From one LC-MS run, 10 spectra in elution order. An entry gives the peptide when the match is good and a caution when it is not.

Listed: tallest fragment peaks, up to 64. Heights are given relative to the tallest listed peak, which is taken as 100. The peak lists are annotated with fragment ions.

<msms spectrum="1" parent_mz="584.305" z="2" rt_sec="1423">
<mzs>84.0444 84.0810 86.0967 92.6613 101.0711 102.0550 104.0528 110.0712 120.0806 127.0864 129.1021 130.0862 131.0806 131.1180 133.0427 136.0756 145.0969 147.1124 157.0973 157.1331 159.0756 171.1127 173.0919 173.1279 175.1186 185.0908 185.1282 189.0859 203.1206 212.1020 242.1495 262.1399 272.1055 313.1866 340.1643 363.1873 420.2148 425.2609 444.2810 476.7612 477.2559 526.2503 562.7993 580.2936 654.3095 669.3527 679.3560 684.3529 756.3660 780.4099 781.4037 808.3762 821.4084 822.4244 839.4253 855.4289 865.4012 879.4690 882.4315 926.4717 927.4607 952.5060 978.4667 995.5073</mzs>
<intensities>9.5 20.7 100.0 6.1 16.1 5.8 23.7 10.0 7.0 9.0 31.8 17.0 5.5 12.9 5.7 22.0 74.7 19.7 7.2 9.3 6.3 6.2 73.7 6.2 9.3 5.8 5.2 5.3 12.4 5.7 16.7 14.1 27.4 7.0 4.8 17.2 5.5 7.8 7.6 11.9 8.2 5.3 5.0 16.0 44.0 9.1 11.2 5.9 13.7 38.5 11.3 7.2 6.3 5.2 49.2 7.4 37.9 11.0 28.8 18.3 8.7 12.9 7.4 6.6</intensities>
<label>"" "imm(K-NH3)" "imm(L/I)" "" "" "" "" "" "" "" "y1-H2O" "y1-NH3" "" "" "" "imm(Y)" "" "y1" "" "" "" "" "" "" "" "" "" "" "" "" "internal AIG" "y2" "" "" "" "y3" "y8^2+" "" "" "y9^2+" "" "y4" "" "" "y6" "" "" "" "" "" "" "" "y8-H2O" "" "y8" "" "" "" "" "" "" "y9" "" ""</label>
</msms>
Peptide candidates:
  (+43.01)-TAIGKAGYTDK - 0.50
  TAIGK(+43.01)AGYTDK - 0.35
  anything else - 0.15
Too few site-determining ions to place the modification firmly.
Observed mass: 1166.595 Da

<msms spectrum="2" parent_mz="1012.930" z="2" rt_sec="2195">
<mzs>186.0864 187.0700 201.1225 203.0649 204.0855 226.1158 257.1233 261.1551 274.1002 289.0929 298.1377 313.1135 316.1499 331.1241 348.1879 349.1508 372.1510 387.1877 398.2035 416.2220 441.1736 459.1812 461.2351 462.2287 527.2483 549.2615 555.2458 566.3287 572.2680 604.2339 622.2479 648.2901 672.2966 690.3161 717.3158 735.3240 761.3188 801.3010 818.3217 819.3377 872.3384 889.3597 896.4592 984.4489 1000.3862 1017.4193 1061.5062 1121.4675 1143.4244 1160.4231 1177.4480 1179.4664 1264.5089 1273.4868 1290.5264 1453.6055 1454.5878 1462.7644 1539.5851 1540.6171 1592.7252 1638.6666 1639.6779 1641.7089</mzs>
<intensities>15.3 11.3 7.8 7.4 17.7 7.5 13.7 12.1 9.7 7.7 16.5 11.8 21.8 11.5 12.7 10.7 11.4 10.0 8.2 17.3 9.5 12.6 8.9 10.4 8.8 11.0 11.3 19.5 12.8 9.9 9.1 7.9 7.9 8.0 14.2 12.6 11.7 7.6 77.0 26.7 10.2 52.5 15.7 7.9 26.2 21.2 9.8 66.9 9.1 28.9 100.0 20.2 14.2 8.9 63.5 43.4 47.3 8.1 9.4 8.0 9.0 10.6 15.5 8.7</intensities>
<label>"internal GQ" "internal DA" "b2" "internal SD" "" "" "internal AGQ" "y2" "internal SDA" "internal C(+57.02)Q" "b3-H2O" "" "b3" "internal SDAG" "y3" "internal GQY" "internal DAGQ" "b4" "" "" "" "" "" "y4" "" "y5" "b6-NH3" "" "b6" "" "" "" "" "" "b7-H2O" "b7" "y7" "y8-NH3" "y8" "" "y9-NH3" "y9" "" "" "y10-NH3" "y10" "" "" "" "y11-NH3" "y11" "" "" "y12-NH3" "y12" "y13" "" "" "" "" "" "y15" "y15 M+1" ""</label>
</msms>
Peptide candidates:
  LSDAGQYLC(+57.02)QAGD(-18.01)DSNSNK - 0.45
  LSDAGQYLC(+57.02)QAGDD(-18.01)SNSNK - 0.45
Too few site-determining ions to place the modification firmly.
Observed mass: 2023.845 Da

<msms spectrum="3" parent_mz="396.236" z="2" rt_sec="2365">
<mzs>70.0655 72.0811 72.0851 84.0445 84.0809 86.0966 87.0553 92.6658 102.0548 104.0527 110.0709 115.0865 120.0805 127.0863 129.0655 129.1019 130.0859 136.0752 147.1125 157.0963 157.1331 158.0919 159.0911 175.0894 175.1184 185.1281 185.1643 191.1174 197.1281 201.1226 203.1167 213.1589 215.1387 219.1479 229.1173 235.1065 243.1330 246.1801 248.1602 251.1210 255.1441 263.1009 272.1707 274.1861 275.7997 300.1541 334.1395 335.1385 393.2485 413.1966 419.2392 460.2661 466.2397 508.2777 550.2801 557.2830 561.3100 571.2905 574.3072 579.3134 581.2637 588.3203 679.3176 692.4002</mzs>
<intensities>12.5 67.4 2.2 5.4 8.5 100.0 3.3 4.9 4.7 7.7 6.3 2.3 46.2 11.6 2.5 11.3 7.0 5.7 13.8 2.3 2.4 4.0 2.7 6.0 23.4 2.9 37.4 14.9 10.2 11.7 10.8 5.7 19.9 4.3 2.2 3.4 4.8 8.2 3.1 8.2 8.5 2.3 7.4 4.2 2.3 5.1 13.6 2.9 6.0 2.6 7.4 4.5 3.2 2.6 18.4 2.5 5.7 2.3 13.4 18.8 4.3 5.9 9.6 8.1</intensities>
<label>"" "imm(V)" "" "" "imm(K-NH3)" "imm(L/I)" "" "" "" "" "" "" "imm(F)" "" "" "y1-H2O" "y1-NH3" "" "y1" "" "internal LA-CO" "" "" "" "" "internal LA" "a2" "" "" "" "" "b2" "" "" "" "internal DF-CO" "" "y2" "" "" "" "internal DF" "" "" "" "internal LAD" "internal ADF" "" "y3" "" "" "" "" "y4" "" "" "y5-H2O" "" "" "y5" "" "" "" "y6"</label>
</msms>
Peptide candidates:
  VLADFVK - 0.95
Calculated mass: 790.4589 Da; Observed mass: 790.457 Da

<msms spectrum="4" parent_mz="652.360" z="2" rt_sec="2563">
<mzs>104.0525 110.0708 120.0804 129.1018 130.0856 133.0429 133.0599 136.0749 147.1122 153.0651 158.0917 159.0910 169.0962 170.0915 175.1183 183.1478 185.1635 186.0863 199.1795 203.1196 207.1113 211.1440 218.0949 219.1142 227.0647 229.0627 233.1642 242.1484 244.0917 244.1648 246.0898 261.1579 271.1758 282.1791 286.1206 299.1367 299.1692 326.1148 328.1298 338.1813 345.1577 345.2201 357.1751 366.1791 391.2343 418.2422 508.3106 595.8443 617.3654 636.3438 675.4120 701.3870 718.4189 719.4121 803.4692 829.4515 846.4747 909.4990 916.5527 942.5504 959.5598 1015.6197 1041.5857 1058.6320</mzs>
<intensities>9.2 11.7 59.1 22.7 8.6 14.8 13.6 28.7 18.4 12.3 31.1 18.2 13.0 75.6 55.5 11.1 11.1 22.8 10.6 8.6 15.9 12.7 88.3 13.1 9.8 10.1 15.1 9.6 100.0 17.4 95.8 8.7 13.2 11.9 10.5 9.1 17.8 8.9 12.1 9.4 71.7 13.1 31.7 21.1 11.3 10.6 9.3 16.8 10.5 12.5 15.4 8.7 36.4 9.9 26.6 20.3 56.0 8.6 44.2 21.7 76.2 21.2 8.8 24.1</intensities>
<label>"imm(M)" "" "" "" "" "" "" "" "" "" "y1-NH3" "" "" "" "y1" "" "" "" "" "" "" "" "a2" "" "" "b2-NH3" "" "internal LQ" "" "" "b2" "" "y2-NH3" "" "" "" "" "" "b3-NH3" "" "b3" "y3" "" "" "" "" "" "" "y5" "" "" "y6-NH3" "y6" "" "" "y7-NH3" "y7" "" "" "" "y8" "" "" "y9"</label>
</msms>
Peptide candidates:
  NMVLQTTK(+43.01)GLR - 0.90
Calculated mass: 1302.7078 Da; Observed mass: 1302.705 Da

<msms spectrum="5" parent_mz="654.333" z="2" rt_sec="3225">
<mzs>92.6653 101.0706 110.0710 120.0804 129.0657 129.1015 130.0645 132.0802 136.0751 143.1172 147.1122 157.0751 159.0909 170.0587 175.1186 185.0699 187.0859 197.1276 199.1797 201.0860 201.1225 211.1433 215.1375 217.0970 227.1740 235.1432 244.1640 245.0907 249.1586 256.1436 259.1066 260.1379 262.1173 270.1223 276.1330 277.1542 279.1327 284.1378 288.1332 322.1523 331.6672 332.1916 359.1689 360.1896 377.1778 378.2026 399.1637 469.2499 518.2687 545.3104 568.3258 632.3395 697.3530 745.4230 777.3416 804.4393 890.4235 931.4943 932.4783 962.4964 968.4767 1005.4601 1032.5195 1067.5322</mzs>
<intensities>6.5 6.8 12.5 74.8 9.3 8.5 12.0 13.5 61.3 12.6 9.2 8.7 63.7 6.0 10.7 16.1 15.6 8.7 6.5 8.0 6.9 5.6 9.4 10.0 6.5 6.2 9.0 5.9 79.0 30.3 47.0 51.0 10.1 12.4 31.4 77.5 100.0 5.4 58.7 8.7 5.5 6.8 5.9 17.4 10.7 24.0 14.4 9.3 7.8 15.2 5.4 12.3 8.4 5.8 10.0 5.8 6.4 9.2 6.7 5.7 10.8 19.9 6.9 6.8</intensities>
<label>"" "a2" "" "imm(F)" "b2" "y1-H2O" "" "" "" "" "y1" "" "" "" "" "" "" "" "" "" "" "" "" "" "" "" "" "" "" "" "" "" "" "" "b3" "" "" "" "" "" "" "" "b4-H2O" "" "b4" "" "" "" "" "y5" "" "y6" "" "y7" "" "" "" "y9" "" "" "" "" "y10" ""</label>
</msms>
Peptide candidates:
  GAFTGEISPGMIK - 0.85
  anything else - 0.15
Calculated mass: 1306.6591 Da; Observed mass: 1306.651 Da

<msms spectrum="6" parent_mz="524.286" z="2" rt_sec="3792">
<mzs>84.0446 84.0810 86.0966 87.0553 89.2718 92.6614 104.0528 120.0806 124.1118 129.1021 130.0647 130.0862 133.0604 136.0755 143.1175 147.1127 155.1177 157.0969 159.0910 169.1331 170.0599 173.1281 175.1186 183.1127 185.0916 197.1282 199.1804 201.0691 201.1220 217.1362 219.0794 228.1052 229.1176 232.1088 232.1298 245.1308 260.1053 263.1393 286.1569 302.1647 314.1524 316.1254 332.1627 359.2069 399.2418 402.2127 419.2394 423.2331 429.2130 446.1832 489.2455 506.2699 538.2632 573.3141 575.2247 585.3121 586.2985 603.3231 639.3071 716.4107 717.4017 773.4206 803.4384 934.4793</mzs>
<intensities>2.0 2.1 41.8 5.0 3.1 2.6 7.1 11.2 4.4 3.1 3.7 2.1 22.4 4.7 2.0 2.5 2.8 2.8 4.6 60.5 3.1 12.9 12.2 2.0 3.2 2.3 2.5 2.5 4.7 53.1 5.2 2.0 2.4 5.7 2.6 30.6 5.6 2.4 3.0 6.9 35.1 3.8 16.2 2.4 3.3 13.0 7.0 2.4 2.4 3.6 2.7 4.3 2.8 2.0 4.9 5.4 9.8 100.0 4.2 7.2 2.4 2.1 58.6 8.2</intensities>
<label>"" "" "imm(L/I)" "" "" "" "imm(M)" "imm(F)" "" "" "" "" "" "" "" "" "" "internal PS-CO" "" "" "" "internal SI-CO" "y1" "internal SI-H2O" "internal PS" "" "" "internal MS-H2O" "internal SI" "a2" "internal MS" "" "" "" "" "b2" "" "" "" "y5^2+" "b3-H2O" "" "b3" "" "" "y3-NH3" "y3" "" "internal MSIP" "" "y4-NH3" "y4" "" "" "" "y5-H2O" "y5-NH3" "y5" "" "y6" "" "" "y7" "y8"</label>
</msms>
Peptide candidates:
  LMSIPSPFR - 0.99
Calculated mass: 1046.5583 Da; Observed mass: 1046.557 Da

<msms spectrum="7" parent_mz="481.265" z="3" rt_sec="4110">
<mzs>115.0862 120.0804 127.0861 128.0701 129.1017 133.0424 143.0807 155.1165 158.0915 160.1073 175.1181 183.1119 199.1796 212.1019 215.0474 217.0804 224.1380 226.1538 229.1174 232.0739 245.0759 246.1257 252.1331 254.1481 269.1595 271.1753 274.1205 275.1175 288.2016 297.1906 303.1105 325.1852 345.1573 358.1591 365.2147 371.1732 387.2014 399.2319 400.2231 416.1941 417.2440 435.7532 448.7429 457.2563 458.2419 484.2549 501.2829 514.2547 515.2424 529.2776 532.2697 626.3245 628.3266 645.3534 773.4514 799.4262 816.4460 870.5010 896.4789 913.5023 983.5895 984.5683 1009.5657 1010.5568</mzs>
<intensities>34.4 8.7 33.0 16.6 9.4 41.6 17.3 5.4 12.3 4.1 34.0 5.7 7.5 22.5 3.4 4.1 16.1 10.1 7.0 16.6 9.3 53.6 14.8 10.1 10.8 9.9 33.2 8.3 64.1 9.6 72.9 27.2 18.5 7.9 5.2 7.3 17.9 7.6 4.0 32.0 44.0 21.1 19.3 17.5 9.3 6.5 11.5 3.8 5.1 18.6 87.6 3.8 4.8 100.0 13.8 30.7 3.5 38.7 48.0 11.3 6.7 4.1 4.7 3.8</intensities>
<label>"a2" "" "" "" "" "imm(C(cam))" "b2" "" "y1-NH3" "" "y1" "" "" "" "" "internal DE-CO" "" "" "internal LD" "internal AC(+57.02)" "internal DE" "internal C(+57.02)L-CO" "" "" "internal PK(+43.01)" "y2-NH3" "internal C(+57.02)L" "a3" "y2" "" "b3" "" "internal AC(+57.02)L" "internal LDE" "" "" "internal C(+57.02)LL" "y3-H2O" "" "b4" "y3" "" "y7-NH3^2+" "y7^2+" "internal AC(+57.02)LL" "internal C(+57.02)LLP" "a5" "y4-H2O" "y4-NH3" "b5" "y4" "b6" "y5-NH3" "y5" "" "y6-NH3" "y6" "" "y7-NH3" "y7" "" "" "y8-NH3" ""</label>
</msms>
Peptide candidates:
  AAC(+57.02)LLPK(+43.01)LDELR - 0.90
Calculated mass: 1440.7759 Da; Observed mass: 1440.773 Da

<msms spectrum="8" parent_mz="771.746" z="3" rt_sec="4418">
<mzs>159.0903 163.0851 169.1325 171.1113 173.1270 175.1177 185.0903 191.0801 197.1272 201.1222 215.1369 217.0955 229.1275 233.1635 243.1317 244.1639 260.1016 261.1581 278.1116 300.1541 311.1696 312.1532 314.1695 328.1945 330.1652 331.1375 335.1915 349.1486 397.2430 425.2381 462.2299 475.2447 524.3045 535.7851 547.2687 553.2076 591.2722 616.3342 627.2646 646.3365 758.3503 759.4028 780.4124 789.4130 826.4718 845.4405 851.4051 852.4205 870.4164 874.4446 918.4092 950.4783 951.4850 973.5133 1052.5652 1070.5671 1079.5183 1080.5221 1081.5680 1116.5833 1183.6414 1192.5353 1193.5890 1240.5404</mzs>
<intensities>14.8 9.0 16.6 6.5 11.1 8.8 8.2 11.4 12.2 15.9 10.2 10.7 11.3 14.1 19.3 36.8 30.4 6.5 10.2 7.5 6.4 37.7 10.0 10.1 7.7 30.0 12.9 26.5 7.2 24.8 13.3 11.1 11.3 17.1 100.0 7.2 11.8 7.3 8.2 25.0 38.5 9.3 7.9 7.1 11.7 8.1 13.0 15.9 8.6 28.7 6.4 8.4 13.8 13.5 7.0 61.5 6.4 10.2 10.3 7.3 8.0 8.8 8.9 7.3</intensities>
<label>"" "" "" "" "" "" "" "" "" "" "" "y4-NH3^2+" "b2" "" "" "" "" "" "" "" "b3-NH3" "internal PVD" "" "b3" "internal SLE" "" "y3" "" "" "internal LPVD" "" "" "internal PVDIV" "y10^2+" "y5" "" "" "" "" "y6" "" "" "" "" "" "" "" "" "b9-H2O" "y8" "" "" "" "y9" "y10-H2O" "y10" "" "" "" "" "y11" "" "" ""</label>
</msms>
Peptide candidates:
  GK(+43.01)VASESVSLELPVDIVPDSTK - 0.40
  anything else - 0.60
Observed mass: 2312.216 Da

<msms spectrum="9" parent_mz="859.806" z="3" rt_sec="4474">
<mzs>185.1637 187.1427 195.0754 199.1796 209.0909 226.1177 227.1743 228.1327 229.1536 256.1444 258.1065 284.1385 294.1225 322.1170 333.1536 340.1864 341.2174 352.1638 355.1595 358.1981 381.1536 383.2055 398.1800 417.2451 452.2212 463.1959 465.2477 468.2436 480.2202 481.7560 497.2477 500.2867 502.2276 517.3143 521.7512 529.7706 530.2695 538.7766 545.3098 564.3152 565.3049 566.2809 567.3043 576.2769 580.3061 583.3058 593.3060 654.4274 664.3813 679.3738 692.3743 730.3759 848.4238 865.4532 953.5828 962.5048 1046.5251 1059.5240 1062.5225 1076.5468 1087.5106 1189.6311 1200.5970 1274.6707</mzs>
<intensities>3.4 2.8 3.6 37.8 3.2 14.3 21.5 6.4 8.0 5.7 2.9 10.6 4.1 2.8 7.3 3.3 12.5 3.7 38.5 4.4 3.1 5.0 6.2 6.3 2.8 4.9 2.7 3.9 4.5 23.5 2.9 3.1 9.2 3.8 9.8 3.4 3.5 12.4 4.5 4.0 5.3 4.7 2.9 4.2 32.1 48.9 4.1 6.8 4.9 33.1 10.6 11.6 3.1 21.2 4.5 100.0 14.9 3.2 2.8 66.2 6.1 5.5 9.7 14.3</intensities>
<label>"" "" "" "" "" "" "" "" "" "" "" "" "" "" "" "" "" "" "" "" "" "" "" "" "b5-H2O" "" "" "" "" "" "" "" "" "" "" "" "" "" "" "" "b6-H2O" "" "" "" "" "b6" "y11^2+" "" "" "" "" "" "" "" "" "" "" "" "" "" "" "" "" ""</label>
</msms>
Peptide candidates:
  LGPDSLALALDRAVGGRRPSAPMTR - 0.25
  LDYFLLSHSLLPALC(+57.02)DSKIRSK as its M+1 isotope - 0.15
  anything else - 0.60
The evidence is split between these peptides.
Observed mass: 2576.396 Da

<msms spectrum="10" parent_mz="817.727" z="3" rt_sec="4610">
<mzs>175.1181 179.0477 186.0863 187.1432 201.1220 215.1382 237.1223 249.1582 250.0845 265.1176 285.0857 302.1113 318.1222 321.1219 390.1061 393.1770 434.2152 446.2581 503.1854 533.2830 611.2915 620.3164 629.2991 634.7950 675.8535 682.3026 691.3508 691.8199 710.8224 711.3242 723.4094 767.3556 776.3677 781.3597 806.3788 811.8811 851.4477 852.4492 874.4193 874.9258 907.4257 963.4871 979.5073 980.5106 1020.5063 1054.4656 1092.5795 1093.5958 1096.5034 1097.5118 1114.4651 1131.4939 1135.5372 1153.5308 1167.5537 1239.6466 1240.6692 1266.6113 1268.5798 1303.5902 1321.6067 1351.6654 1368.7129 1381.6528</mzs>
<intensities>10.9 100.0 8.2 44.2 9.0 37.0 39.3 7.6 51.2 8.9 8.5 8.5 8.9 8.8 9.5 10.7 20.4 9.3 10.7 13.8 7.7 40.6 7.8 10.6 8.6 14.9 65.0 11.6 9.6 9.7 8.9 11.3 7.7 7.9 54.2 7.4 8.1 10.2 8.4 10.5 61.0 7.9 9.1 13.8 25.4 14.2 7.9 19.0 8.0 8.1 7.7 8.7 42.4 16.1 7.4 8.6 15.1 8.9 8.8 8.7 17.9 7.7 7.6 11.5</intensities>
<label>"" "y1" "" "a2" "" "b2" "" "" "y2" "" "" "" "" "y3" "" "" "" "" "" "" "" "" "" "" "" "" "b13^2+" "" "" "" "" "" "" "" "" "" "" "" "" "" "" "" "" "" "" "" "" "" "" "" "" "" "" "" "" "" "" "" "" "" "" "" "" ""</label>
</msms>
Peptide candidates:
  TLLGPAFAEC(+57.02)HALVDSTAYLAAC(+57.02) - 0.90
Calculated mass: 2450.1610 Da; Observed mass: 2450.159 Da

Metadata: The sample was obtained from Homo sapiens. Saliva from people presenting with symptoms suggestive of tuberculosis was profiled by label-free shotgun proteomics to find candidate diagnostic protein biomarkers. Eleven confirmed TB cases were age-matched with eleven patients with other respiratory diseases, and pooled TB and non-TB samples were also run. Experimental condition: material: saliva. Cleaved with trypsin. Fragmentation: HCD; instrument: Q Exactive.